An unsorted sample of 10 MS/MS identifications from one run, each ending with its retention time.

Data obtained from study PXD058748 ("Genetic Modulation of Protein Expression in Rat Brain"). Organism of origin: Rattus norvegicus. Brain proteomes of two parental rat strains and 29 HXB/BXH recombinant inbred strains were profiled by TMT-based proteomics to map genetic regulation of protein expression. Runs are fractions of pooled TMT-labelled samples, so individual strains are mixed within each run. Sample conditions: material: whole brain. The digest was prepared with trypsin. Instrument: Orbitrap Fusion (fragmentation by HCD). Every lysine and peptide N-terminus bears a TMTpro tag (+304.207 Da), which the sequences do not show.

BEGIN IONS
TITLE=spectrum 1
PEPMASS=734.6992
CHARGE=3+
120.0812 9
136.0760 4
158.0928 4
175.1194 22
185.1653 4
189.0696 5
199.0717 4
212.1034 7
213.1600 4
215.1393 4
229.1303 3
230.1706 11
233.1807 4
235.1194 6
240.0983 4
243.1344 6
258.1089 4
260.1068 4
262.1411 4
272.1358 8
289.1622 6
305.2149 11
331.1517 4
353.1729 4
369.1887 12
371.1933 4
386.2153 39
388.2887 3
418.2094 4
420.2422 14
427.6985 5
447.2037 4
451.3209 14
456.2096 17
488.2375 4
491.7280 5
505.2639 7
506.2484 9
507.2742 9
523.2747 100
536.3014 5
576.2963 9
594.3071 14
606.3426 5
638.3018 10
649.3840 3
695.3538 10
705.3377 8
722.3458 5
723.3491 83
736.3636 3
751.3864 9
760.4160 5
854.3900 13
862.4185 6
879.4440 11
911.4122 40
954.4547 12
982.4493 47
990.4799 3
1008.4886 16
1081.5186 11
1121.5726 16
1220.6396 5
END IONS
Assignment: DSSEMGAVLEQLDHPNR
Match confidence: very high, 99%
Fragment annotation:
175.1194  y1
289.1622  y2
386.2153  y3
523.2747  y4
262.1411  y4²⁺
638.3018  y5
751.3864  y6
879.4440  y7
1008.4886  y8
1121.5726  y9
1220.6396  y10
420.2422  b1
507.2742  b2
594.3071  b3
723.3491  b4
854.3900  b5
911.4122  b6
982.4493  b7
1081.5186  b8
158.0928  y1-NH3
272.1358  y2-NH3
369.1887  y3-NH3
505.2639  y4-H2O
506.2484  y4-NH3
862.4185  y7-NH3
990.4799  y8-H2O
576.2963  b3-H2O
705.3377  b4-H2O
695.3538  a4
954.4547  a7
185.1653  int. VL-CO
189.0696  int. MG
212.1034  int. PN
213.1600  int. VL
215.1393  int. LE-CO
235.1194  int. HP
240.0983  int. EQ-H2O
243.1344  int. LE
258.1089  int. EQ
260.1068  int. MGA
371.1933  int. LEQ
305.2149  whole tag
Elution time: 100.7 minutes

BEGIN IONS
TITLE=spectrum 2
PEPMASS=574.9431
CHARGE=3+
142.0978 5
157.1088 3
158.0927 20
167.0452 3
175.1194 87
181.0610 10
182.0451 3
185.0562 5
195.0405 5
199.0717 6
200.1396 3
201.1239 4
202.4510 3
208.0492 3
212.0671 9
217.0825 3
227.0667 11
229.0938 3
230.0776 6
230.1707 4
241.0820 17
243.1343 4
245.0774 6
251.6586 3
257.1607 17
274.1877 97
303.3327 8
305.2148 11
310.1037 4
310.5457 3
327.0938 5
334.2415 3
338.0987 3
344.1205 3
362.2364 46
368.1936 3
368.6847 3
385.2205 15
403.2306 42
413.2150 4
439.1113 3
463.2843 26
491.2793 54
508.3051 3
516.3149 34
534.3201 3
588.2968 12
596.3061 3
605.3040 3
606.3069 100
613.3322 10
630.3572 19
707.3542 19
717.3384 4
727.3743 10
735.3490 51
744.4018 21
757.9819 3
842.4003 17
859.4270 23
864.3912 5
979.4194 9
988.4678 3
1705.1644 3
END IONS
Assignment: GEDEEDNNLEVR
Match confidence: very high, 99%
Fragment annotation:
175.1194  y1
274.1877  y2
403.2306  y3
516.3149  y4
630.3572  y5
744.4018  y6
859.4270  y7
988.4678  y8
362.2364  b1
491.2793  b2
606.3069  b3
735.3490  b4
864.3912  b5
979.4194  b6
157.1088  y1-H2O
158.0927  y1-NH3
257.1607  y2-NH3
385.2205  y3-H2O
613.3322  y5-NH3
727.3743  y6-NH3
842.4003  y7-NH3
588.2968  b3-H2O
717.3384  b4-H2O
334.2415  a1
463.2843  a2
707.3542  a4
217.0825  int. ED-CO
227.0667  int. ED-H2O
229.0938  int. NN
230.0776  int. DN
243.1343  int. LE
245.0774  int. ED
344.1205  int. DNN
305.2148  whole tag
Elution time: 49.9 minutes

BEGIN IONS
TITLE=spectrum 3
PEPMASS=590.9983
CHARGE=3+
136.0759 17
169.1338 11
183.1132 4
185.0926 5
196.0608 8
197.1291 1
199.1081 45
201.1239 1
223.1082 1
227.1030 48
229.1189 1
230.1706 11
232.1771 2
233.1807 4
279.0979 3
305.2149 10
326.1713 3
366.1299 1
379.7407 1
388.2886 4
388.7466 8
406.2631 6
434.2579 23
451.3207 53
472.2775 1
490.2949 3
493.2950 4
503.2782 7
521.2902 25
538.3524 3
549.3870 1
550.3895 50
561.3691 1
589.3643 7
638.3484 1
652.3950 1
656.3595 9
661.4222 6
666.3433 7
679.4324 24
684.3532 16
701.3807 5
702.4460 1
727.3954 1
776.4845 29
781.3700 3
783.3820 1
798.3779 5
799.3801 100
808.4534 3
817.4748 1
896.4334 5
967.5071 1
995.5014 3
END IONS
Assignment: ESYDPVPEVK
Match confidence: very high, 99%
Fragment annotation:
451.3207  y1
550.3895  y2
679.4324  y3
776.4845  y4
388.7466  y4²⁺
434.2579  b1
521.2902  b2
684.3532  b3
799.3801  b4
896.4334  b5
995.5014  b6
661.4222  y3-H2O
379.7407  y4-H2O²⁺
503.2782  b2-H2O
666.3433  b3-H2O
781.3700  b4-H2O
406.2631  a1
493.2950  a2
656.3595  a3
967.5071  a6
169.1338  int. PV-CO
197.1291  int. PV
199.1081  int. PE-CO
201.1239  int. EV-CO
227.1030  int. PE
229.1189  int. EV
279.0979  int. YD
326.1713  int. VPE
366.1299  int. SYD
136.0759  immonium Y
305.2149  whole tag
Elution time: 94.9 minutes

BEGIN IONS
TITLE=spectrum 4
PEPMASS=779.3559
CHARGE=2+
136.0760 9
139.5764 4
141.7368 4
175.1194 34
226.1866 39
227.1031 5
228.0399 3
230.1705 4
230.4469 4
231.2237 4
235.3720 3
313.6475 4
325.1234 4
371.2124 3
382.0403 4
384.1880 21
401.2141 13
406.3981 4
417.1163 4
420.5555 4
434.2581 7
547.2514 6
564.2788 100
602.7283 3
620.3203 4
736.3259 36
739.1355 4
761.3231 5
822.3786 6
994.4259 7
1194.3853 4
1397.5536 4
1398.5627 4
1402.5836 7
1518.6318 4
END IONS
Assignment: EGESDGDYPER
Match confidence: very high, 99%
Fragment annotation:
175.1194  y1
401.2141  y3
564.2788  y4
736.3259  y6
434.2581  b1
620.3203  b3
822.3786  b5
994.4259  b7
384.1880  y3-NH3
547.2514  y4-NH3
227.1031  int. PE
136.0760  immonium Y
Elution time: 30.9 minutes

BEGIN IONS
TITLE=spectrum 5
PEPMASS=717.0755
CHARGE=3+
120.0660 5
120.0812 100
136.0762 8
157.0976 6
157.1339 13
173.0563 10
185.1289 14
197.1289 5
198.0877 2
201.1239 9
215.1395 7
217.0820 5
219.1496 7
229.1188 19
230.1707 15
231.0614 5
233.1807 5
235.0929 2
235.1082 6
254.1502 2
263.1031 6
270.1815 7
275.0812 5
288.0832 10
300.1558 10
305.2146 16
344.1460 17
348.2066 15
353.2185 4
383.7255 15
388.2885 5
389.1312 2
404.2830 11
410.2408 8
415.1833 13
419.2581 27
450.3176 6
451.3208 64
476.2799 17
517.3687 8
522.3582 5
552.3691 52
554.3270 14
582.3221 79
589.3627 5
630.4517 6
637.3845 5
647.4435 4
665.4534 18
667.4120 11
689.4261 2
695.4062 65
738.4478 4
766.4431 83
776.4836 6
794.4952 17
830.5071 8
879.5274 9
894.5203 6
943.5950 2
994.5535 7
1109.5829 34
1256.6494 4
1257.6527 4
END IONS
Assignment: NYIALDDFVELTK
Match confidence: very high, 99%
Fragment annotation:
451.3208  y1
552.3691  y2
665.4534  y3
794.4952  y4
419.2581  b1
582.3221  b2
695.4062  b3
766.4431  b4
879.5274  b5
994.5535  b6
1109.5829  b7
1256.6494  b8
647.4435  y3-H2O
776.4836  y4-H2O
554.3270  a2
667.4120  a3
738.4478  a4
157.1339  int. IA-CO
185.1289  int. IA
197.1289  int. LT-H2O
201.1239  int. LD-CO
215.1395  int. LT
229.1188  int. LD
231.0614  int. DD
235.1082  int. DF-CO
263.1031  int. DF
300.1558  int. ALD
344.1460  int. LDD
415.1833  int. ALDD
120.0812  immonium F
136.0762  immonium Y
305.2146  whole tag
1257.6527  b8 iso1
Elution time: 111.0 minutes

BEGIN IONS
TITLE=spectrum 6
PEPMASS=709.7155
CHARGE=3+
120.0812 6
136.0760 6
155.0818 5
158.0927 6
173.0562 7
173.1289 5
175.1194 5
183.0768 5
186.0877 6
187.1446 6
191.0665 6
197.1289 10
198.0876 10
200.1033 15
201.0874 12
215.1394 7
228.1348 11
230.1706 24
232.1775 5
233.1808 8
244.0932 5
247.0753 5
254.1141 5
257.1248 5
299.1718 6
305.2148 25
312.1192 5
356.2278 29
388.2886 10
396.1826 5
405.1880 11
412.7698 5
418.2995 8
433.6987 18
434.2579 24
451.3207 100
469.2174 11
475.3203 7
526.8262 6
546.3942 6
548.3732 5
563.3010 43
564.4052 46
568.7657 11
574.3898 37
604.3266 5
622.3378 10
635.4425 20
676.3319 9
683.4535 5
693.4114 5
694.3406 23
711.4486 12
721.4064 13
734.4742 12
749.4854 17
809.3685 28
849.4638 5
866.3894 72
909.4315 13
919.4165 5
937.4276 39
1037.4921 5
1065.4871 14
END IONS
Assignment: EEMDGAQAELNALK
Match confidence: very high, 99%
Fragment annotation:
451.3207  y1
564.4052  y2
635.4425  y3
749.4854  y4
434.2579  b1
563.3010  b2
694.3406  b3
809.3685  b4
866.3894  b5
937.4276  b6
1065.4871  b7
546.3942  y2-H2O
676.3319  b3-H2O
919.4165  b6-H2O
909.4315  a6
1037.4921  a7
158.0927  int. NA-CO
173.0562  int. DG
183.0768  int. AE-H2O
186.0877  int. NA
200.1033  int. AQ
201.0874  int. AE
228.1348  int. LN
244.0932  int. DGA
247.0753  int. MD
257.1248  int. GAQ
299.1718  int. LNA
305.2148  whole tag
Likely interfering peptide: DTTVQSLTLQPSVK (3+), giving b3 622.3378, b4 721.4064, y4 734.4742, b5 849.4638
Elution time: 100.1 minutes

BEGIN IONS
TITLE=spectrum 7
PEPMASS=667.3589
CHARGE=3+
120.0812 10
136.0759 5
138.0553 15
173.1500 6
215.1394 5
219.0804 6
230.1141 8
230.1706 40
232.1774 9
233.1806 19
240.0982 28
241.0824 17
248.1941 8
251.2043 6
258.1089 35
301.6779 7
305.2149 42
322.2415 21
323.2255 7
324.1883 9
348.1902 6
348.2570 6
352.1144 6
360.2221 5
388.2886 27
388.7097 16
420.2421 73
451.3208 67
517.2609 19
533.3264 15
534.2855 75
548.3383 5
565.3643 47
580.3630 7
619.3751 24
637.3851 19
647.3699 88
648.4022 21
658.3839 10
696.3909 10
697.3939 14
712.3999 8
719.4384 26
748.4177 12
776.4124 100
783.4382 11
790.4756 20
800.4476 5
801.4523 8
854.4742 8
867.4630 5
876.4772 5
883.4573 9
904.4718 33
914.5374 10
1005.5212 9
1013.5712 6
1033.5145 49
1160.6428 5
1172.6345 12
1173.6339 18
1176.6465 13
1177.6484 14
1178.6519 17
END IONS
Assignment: DNLEQEIAAM(ox)NK
Match confidence: very high, 99%
Fragment annotation:
451.3208  y1
565.3643  y2
712.3999  y3
783.4382  y4
854.4742  y5
420.2421  b1
534.2855  b2
647.3699  b3
776.4124  b4
904.4718  b5
1033.5145  b6
548.3383  y2-NH3
648.4022  y3-CH4SO
348.1902  y3-NH3²⁺
719.4384  y4-CH4SO
790.4756  y5-CH4SO
517.2609  b2-NH3
619.3751  a3
748.4177  a4
876.4772  a5
1005.5212  a6
219.0804  int. AM(ox)
230.1141  int. EQ-CO
240.0982  int. EQ-H2O
258.1089  int. EQ
305.2149  whole tag
Elution time: 94.4 minutes

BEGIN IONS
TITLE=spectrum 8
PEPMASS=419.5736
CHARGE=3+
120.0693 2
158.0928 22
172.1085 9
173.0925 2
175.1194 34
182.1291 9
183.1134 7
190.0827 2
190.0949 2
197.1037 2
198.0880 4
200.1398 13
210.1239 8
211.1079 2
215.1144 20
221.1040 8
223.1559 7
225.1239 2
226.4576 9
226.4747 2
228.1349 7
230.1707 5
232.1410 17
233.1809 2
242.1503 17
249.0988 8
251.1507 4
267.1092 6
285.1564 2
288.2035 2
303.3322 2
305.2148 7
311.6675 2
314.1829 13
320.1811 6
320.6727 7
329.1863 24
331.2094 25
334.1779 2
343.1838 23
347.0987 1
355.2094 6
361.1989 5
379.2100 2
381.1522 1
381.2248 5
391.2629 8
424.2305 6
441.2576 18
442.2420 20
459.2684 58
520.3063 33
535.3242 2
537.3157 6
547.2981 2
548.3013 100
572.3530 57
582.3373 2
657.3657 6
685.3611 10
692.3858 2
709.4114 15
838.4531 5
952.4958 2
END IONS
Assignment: NEHIQVGR
Match confidence: very high, 99%
Fragment annotation:
175.1194  y1
232.1410  y2
331.2094  y3
459.2684  y4
572.3530  y5
709.4114  y6
355.2094  y6²⁺
838.4531  y7
548.3013  b2
685.3611  b3
343.1838  b3²⁺
158.0928  y1-NH3
215.1144  y2-NH3
314.1829  y3-NH3
441.2576  y4-H2O
442.2420  y4-NH3
692.3858  y6-NH3
334.1779  b3-H2O²⁺
391.2629  a1
520.3063  a2
657.3657  a3
200.1398  int. QV-CO
223.1559  int. HI-CO
228.1349  int. QV
242.1503  int. IQ
249.0988  int. EH-H2O
251.1507  int. HI
267.1092  int. EH
285.1564  int. QVG
379.2100  int. HIQ
305.2148  whole tag
Elution time: 31.9 minutes

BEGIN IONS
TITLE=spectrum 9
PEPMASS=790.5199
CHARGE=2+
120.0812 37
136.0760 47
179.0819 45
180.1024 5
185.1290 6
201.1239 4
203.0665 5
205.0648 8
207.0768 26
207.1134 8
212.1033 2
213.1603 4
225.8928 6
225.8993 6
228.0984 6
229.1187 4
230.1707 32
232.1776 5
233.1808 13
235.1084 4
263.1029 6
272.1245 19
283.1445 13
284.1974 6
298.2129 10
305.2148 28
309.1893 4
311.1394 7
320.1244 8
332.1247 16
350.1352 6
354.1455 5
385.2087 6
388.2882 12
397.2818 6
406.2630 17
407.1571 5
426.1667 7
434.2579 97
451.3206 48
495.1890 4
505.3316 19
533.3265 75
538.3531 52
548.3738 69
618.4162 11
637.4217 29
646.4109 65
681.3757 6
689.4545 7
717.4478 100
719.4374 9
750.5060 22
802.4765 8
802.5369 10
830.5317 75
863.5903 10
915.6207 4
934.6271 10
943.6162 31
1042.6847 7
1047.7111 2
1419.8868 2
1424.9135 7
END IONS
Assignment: EVIALLVSK
Match confidence: very high, 99%
Fragment annotation:
451.3206  y1
538.3531  y2
637.4217  y3
750.5060  y4
863.5903  y5
934.6271  y6
1047.7111  y7
434.2579  b1
533.3265  b2
646.4109  b3
717.4478  b4
830.5317  b5
943.6162  b6
1042.6847  b7
406.2630  a1
505.3316  a2
618.4162  a3
689.4545  a4
802.5369  a5
915.6207  a6
185.1290  int. IA
213.1603  int. VI
284.1974  int. VIA
298.2129  int. IAL
397.2818  int. VIAL
305.2148  whole tag
Elution time: 109.2 minutes

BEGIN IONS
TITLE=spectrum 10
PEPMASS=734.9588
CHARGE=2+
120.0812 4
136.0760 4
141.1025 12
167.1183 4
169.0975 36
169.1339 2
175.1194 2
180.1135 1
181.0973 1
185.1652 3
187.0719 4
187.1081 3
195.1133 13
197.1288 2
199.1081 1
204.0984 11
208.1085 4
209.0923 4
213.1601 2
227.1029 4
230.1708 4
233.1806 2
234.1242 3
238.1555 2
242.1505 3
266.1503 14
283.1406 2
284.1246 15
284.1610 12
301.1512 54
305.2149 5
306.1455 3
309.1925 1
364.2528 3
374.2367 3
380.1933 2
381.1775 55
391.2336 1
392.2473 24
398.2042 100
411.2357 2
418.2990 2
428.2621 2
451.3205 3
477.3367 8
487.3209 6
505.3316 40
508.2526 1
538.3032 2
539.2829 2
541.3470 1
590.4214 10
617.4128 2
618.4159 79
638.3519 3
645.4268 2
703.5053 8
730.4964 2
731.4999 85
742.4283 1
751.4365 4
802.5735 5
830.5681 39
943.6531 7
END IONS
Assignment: SLLLVLQPPAN
Match confidence: very high, 99%
Fragment annotation:
204.0984  y2
301.1512  y3
398.2042  y4
392.2473  b1
505.3316  b2
618.4159  b3
731.4999  b4
830.5681  b5
943.6531  b6
187.0719  y2-NH3
283.1406  y3-H2O
284.1246  y3-NH3
380.1933  y4-H2O
381.1775  y4-NH3
487.3209  b2-H2O
364.2528  a1
477.3367  a2
590.4214  a3
703.5053  a4
802.5735  a5
141.1025  int. PA-CO
167.1183  int. PP-CO
169.0975  int. PA
185.1652  int. LV-CO
195.1133  int. PP
213.1601  int. LV
242.1505  int. LQ
266.1503  int. PPA
305.2149  whole tag
Elution time: 112.8 minutes